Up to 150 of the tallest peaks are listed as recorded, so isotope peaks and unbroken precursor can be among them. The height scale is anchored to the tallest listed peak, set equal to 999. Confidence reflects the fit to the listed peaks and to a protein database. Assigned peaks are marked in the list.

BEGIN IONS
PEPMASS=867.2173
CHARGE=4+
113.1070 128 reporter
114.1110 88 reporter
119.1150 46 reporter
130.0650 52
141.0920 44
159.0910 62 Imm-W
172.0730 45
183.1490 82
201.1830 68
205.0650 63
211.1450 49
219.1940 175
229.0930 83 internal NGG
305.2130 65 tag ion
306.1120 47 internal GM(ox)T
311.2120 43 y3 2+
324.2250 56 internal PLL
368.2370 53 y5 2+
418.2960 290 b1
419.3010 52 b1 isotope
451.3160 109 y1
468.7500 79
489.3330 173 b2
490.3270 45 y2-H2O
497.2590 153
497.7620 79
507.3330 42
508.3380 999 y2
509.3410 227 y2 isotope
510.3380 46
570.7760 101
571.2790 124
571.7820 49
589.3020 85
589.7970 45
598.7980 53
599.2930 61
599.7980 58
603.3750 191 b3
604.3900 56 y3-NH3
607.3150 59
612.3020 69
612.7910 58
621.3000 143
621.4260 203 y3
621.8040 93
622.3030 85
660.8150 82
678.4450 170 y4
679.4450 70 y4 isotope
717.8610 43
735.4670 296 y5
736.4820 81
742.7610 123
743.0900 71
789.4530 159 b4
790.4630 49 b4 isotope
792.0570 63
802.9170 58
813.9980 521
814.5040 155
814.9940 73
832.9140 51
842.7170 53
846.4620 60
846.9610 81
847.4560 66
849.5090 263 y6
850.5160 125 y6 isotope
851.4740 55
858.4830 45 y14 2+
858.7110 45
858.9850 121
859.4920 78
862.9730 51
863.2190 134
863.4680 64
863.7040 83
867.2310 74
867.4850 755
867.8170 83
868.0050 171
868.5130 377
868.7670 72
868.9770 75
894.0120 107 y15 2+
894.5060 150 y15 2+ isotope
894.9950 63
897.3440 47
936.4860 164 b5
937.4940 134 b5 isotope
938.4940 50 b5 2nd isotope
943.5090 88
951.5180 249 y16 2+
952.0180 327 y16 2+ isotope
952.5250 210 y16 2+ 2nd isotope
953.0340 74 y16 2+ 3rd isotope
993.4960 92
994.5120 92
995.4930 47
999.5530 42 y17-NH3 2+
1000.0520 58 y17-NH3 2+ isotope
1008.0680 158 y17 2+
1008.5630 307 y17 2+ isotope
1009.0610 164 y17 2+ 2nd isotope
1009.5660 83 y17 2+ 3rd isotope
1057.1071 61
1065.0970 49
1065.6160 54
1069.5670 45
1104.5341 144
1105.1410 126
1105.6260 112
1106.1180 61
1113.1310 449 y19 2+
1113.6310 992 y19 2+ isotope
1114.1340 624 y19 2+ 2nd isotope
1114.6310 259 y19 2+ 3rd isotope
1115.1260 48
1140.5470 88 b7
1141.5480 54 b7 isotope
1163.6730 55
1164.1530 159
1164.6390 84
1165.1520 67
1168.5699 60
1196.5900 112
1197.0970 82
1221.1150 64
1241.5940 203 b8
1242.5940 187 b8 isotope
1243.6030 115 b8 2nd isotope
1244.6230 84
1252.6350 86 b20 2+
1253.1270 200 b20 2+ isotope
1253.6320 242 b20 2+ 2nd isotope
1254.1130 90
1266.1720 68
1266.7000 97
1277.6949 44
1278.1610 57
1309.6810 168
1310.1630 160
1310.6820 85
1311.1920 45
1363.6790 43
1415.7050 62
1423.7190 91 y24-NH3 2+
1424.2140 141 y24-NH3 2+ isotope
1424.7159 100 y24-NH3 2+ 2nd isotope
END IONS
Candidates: {"(itraq8)-IANWM(ox)GM(ox)TPLLDANDRAPSLLNGGLGK(itraq8)": 0.99}
Modifications: an iTRAQ 8-plex tag on the N-terminus, oxidation on M5, oxidation on M7 and an iTRAQ 8-plex tag on K27
Chemical formula: C137[13C]14H249N41[15N]2O45S2
Theoretical neutral mass: 3464.8370 Da
Precursor mass error: +0.9 ppm
Share of listed intensity explained: 54%
Backbone bonds with an ion: 18 of 26
Order not shown by the fragments: G6-M7, P9-L10, N14-L20

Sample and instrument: Biological source: Phaeodactylum tricornutum. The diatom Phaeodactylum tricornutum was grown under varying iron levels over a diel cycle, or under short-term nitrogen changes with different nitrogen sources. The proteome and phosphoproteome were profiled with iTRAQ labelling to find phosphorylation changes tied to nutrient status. The sample: material: cells. Proteins were cut into peptides with trypsin. Acquired on LTQ Orbitrap Velos.